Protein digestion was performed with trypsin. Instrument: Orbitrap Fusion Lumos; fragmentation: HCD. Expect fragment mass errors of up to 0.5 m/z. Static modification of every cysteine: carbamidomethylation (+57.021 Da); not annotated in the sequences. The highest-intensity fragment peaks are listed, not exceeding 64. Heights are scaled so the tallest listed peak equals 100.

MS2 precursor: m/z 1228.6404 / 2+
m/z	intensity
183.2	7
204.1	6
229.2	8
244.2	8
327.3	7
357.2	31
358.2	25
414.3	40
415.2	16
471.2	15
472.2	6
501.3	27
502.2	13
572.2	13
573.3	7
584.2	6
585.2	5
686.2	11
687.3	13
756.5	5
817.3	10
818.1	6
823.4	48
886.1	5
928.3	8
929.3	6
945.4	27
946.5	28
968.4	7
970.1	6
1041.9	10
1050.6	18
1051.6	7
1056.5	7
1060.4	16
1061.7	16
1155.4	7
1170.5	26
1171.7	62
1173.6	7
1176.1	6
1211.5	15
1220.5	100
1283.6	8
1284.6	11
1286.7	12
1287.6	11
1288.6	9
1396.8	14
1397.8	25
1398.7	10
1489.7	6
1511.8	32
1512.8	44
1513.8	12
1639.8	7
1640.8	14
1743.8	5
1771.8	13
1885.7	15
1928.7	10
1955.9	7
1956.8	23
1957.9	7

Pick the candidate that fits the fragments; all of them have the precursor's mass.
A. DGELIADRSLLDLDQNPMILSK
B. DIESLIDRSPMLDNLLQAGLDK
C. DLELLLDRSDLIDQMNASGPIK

Option: C; peptide: DLELLLDRSDLIDQMNASGPIK. The counts of b and y ions that match are 4 for A, 6 for B and 26 for C.

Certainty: confident
Identified fragments:
* 229.2 = b(2)
* 357.2 = y(3)
* 414.3 = y(4)
* 415.2 = y(4) isotope
* 471.2 = b(4)
* 472.2 = b(4) isotope
* 501.3 = y(5)
* 572.2 = y(6)
* 584.2 = b(5)
* 686.2 = y(7)
* 756.5 = b(13)^2+
* 817.3 = y(8)
* 818.1 = y(8) isotope
* 823.4 = y(15)^2+
* 886.1 = b(15)^2+
* 945.4 = y(9)
* 968.4 = b(8)
* 1050.6 = b(19)^2+ or y(19)^2+
* 1060.4 = y(10)
* 1170.5 = b(10)
* 1173.6 = y(11)
* 1220.5 = prec-NH3^2+
* 1283.6 = b(11)
* 1286.7 = y(12)
* 1287.6 = y(12) isotope
* 1396.8 = b(12)
* 1511.8 = b(13)
* 1639.8 = b(14)
* 1955.9 = b(17)